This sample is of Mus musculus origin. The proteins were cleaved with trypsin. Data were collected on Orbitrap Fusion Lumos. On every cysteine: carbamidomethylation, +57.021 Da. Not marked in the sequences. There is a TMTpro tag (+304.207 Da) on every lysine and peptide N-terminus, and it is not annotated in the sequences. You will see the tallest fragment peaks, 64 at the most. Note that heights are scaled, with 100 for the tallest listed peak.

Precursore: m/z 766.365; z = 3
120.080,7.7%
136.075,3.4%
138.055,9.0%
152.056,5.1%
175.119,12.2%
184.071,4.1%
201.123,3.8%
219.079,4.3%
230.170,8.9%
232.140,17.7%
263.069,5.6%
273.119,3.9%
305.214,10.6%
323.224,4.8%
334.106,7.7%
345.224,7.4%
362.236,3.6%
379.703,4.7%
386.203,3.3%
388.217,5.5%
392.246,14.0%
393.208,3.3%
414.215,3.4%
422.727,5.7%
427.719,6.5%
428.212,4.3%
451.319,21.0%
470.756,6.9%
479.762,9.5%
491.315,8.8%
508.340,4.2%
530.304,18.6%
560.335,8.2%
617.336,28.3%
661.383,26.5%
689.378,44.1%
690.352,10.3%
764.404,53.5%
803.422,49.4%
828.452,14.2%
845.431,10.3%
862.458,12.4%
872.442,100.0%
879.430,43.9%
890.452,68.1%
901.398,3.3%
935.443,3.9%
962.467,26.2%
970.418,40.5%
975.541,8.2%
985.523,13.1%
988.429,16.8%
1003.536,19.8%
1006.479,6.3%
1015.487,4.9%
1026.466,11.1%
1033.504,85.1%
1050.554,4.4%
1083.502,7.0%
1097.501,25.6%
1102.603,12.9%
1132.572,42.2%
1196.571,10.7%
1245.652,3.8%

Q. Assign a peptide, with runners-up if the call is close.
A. SVS(ph)ENSLVAM(ox)DFSGQIGR, 0.99

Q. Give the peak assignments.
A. 120.080 -> imm. F, 175.119 -> y1, 201.123 -> SL internal, 219.079 -> AM(ox) internal, 232.140 -> y2, 263.069 -> M(ox)D internal, 273.119 -> SGQ internal, 305.214 -> tag ion, 334.106 -> AM(ox)D internal, 345.224 -> y3, 386.203 -> SGQI internal, 392.246 -> b1, 491.315 -> b2, 530.304 -> y5, 560.335 -> b3-H3PO4, 617.336 -> y6, 689.378 -> b4-H3PO4, 764.404 -> y7, 803.422 -> b5-H3PO4, 879.430 -> y8, 890.452 -> b6-H3PO4, 901.398 -> b5, 962.467 -> y9-CH4SO, 970.418 -> b6-H2O, 988.429 -> b6, 1003.536 -> b7-H3PO4, 1026.466 -> y9, 1033.504 -> y10-CH4SO, 1083.502 -> b7-H2O, 1097.501 -> y10, 1102.603 -> b8-H3PO4, 1132.572 -> y11-CH4SO, 1196.571 -> y11, 1245.652 -> y12-CH4SO

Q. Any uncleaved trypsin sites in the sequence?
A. None were missed.

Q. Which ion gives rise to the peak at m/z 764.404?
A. Ion y7 is the peak at m/z 764.404: the last 7 residues (FSGQIGR), charge 1+.

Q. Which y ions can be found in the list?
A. y1, y2, y3, y5, y6, y7, y8, y9, y10 and y11.